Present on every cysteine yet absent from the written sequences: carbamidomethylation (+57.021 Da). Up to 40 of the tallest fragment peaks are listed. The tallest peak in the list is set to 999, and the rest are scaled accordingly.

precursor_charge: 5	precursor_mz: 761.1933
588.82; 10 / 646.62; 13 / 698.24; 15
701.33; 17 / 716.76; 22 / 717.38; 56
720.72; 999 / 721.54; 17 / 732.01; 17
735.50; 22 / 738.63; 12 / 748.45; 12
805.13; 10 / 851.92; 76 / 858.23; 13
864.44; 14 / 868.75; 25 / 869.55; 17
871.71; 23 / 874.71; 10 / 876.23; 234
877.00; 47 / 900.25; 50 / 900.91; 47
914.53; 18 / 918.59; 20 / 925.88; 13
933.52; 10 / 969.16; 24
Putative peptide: FGPPPAPSLHTEYGDLSVTVELVDDVKDAIQHINK, probability 0.60
Fragment matches: y6-NH3 = 735.50; y24+++ = 900.91; y16++ = 918.59; y17++ = 969.16

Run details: In terms of species, the sample is from Magallana gigas. The sample: material: gill mitochondria; extract: phosphoprotein-enriched mitochondrial proteins. The enzyme used for digestion was trypsin. Fragments were measured at unit resolution, so match them within 0.5 m/z.